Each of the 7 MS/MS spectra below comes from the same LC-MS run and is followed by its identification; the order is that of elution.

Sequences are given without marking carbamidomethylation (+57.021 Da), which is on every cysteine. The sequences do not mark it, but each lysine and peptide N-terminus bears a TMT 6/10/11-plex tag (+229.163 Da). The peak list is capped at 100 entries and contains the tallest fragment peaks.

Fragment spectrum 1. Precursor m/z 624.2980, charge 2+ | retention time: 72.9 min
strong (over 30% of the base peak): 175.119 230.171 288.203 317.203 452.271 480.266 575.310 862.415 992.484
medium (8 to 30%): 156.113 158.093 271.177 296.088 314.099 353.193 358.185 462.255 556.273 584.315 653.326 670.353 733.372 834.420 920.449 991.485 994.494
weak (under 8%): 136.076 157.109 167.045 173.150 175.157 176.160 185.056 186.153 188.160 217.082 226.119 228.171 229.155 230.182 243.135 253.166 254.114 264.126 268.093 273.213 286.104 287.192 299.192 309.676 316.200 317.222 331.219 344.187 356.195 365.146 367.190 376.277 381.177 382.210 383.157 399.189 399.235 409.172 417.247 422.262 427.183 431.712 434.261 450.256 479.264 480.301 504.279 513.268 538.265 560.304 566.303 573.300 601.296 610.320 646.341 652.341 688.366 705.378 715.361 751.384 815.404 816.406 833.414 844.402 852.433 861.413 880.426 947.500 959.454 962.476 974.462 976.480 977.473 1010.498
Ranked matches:
  SYPS[+79.9663]SELR - fairly confident
  SYPSS[+79.9663]ELR - doubtful
Positional isomers that this scan does not fully resolve.
Theoretical neutral mass: 1246.5798 Da; Mass error: +1.3 ppm; Order not shown by the fragments: P3-S4
Matched peaks (best match): 288.203 = y2, 175.119 = y1, 480.266 = b2, 575.310 = precursor-H3PO4^2, 230.171 = cleaved tag, 317.203 = b1, 862.415 = b6-H3PO4, 452.271 = a2, 158.093 = y1-NH3, 670.353 = y6-H3PO4, 271.177 = y2-NH3, 733.372 = b5-H3PO4, 462.255 = b2-H2O, 136.076 = immonium Y, 504.279 = y4, 833.414 = y7-H3PO4, 646.341 = b4-H3PO4, 573.300 = y5-H3PO4, 157.109 = y1-H2O, 217.082 = SE internal, 417.247 = y3, 399.235 = y3-H2O, 243.135 = EL internal

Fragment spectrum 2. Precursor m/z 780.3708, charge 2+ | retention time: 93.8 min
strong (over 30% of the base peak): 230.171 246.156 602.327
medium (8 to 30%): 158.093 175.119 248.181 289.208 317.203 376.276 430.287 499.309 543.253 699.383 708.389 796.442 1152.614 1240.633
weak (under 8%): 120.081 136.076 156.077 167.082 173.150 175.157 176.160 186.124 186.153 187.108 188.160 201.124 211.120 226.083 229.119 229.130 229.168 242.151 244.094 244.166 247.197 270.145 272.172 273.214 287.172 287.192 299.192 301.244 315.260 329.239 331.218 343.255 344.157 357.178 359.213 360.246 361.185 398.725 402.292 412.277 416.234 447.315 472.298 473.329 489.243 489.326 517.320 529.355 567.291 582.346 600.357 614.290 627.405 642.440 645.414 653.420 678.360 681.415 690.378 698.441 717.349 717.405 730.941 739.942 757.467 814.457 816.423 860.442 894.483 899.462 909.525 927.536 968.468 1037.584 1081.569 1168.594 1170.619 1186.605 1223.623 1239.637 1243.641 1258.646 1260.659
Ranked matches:
  SLS[+79.9663]M[+15.9949]VDLQDAR - confident
Theoretical neutral mass: 1558.7265 Da; Mass error: +0.3 ppm; Taxon: Mus musculus; Order not shown by the fragments: S3-M4
Matched peaks: 246.156 = y2, 230.171 = cleaved tag, 602.327 = y5, 175.119 = y1, 317.203 = b1, 430.287 = b2, 499.309 = b3-H3PO4, 158.093 = y1-NH3, 289.208 = a1, 229.130 = y2-NH3, 402.292 = a2, 899.462 = y8-CH4SO, 361.185 = y3, 860.442 = b6-H3PO4, 344.157 = y3-NH3, 816.423 = y7, 412.277 = b2-H2O, 357.178 = DLQ internal, 717.349 = y6, 489.243 = y4

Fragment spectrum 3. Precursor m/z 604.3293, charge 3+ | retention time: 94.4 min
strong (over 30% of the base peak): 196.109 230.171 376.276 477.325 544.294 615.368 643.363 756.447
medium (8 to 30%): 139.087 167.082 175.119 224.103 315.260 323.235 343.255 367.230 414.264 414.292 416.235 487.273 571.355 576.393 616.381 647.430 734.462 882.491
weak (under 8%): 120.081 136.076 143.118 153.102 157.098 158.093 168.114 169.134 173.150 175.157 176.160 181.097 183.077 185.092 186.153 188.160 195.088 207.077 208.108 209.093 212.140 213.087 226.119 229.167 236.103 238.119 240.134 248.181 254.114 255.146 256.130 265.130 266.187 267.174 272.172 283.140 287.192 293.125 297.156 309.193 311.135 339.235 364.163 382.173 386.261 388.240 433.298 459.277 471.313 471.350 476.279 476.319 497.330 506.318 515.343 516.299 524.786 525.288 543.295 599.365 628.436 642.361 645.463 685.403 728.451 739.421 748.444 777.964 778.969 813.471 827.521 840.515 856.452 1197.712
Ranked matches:
  GEAGVLGS[+79.9663]PSAVTK - confident
Theoretical neutral mass: 1809.9643 Da; Mass error: +1.0 ppm; Taxon: Mus musculus; Order not shown by the fragments: S8-P9
Matched peaks: 230.171 = cleaved tag, 643.363 = b5, 544.294 = b4, 477.325 = y2, 376.276 = y1, 615.368 = a5, 756.447 = b6, 576.393 = y3, 647.430 = y4, 734.462 = y5, 882.491 = b8-H3PO4, 416.235 = b2, 487.273 = b3, 238.119 = PSA-H2O internal, 728.451 = a6, 256.130 = PSA internal, 388.240 = a2, 813.471 = b7, 459.277 = a3, 516.299 = a4, 287.192 = b1

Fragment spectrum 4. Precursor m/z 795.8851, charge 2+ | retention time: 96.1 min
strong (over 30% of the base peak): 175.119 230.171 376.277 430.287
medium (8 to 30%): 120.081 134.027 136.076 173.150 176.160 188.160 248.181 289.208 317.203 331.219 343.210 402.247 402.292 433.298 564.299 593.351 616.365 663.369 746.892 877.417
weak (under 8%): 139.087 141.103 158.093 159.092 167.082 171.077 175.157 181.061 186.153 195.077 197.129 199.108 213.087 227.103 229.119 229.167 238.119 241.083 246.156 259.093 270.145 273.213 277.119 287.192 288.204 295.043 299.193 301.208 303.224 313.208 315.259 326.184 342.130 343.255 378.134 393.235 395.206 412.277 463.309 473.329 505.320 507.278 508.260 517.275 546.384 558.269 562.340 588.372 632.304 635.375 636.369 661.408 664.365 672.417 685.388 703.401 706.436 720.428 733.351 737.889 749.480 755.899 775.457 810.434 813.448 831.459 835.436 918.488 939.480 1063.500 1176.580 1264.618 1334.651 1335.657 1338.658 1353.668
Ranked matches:
  SLWSQSYS[+79.9663]PAR - fairly confident
Theoretical neutral mass: 1589.7442 Da; Mass error: +7.2 ppm; Taxon: Mus musculus; Order not shown by the fragments: Y7-S8
Matched peaks: 230.171 = cleaved tag, 175.119 = y1, 430.287 = b2, 317.203 = b1, 746.892 = precursor-H3PO4^2, 343.210 = y3, 402.292 = a2, 136.076 = immonium Y, 289.208 = a1, 877.417 = y8-H3PO4, 616.365 = b3, 831.459 = b5, 703.401 = b4, 158.093 = y1-NH3, 1063.500 = y9-H3PO4, 918.488 = b6, 412.277 = b2-H2O, 588.372 = a3, 685.388 = b4-H2O, 1176.580 = y10-H3PO4, 813.448 = b5-H2O, 246.156 = y2, 159.092 = immonium W, 326.184 = y3-NH3

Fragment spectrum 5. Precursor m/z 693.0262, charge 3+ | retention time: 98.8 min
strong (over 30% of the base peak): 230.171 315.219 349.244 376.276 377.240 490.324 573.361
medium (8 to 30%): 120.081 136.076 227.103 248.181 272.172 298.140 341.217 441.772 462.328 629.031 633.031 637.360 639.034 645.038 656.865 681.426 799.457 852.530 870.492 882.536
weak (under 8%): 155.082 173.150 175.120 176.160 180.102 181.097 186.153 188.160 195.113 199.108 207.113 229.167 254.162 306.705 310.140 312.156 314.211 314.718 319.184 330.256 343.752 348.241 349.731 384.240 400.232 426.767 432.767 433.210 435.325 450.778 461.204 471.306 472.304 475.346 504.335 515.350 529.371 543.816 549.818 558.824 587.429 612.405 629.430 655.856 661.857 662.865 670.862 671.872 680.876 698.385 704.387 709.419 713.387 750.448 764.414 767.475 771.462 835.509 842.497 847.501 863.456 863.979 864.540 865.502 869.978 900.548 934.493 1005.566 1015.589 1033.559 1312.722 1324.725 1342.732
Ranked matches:
  FLM[+15.9949]PEAYPSS[+79.9663]PRK - confident
Theoretical neutral mass: 2076.0521 Da; Mass error: +2.2 ppm; Taxon: Mus musculus; Order not shown by the fragments: P4-E5, Y7-S10, P11-R12
Matched peaks: 230.171 = cleaved tag, 315.219 = y3^2, 349.244 = a1, 377.240 = b1, 376.276 = y1, 573.361 = b3-CH4SO, 490.324 = b2, 136.076 = immonium Y, 870.492 = b6-CH4SO, 799.457 = b5-CH4SO, 298.140 = PEA internal, 637.360 = b3, 462.328 = a2, 120.081 = immonium F, 882.536 = y6-H3PO4, 441.772 = y6-H3PO4^2, 1033.559 = b7-CH4SO, 671.872 = y10-H3PO4^2, 629.430 = y3, 612.405 = y3-NH3, 558.824 = y8-H3PO4^2, 306.705 = y3-NH3^2, 349.731 = y4-H3PO4^2, 1342.732 = y10-H3PO4, 863.456 = b5, 461.204 = PEAY internal, 934.493 = b6, 515.350 = y2-NH3

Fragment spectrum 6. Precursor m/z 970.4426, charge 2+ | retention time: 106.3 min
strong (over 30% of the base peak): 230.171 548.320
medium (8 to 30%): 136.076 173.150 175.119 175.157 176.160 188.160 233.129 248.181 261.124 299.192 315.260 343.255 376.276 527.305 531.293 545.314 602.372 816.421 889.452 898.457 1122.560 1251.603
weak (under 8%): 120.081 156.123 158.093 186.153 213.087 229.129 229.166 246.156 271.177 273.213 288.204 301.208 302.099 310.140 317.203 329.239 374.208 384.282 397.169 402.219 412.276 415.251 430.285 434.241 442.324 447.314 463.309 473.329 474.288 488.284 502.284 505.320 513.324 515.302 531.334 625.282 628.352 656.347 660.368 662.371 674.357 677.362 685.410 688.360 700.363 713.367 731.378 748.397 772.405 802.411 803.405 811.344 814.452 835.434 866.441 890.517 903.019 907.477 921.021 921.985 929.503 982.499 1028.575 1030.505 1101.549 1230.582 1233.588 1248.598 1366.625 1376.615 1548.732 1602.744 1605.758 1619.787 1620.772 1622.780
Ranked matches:
  S[+79.9663]IDEGM[+15.9949]FSAEPYLR - confident
Theoretical neutral mass: 1938.8637 Da; Mass error: +3.6 ppm; Taxon: Mus musculus; Order not shown by the fragments: I2-D3, E4-G5, P11-Y12
Matched peaks: 230.171 = cleaved tag, 548.320 = y4, 175.119 = y1, 1251.603 = y11-CH4SO, 531.293 = y4-NH3, 527.305 = b3-H3PO4, 1122.560 = y10-CH4SO, 136.076 = immonium Y, 271.177 = y2-NH3, 412.276 = b2-H3PO4, 120.081 = immonium F, 397.169 = b1, 374.208 = PYL internal, 982.499 = y8, 748.397 = y6, 1366.625 = y12-CH4SO, 158.093 = y1-NH3, 656.347 = b4-H3PO4, 288.204 = y2, 625.282 = b3, 677.362 = y5, 713.367 = b5-H3PO4, 731.378 = y6-NH3, 835.434 = y7, 302.099 = DEG internal, 434.241 = y3-NH3, 811.344 = b5

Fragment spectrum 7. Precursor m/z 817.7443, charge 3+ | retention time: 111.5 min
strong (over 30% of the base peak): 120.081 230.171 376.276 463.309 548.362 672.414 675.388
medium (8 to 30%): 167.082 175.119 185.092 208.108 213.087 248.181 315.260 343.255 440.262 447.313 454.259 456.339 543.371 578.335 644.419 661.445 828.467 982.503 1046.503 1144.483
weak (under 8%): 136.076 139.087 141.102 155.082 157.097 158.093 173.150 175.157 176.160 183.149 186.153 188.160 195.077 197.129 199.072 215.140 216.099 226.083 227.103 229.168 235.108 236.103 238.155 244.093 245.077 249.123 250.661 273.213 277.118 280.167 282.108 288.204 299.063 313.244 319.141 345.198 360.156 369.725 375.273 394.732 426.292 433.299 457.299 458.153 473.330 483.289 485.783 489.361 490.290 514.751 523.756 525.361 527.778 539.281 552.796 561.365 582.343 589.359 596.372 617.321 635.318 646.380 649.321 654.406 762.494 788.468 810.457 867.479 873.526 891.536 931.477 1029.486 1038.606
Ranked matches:
  LISESS[+79.9663]PM[+15.9949]NEFETLTAK - fairly confident
  LISES[+79.9663]SPM[+15.9949]NEFETLTAK - doubtful
Positional isomers that this scan does not fully resolve.
Theoretical neutral mass: 2450.2058 Da; Mass error: +2.2 ppm; Taxon: Mus musculus; Order not shown by the fragments: S5-E10
Matched peaks (best match): 230.171 = cleaved tag, 376.276 = y1, 120.081 = immonium F, 672.414 = b4, 548.362 = y3, 447.313 = y2, 343.255 = b1, 315.260 = a1, 828.467 = b6-H3PO4, 456.339 = b2, 661.445 = y4, 644.419 = y4-NH3, 543.371 = b3, 762.494 = y5, 654.406 = b4-H2O, 891.536 = y6, 525.361 = b3-H2O, 1038.606 = y7, 873.526 = y6-H2O

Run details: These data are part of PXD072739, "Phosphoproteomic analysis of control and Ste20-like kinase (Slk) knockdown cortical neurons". Organism: Mus musculus. The study asks which phosphorylation sites in mouse cortical neurons depend on the kinase SLK. Cultured neurons were transduced with control or shRNA against Slk lentivirus (5 replicates each), TMT10plex-labelled, combined, phospho-enriched and fractionated, so each run holds all conditions mixed. Peptides were produced with trypsin as the protease. The mass spectrometer used was Q Exactive, with HCD as the fragmentation method.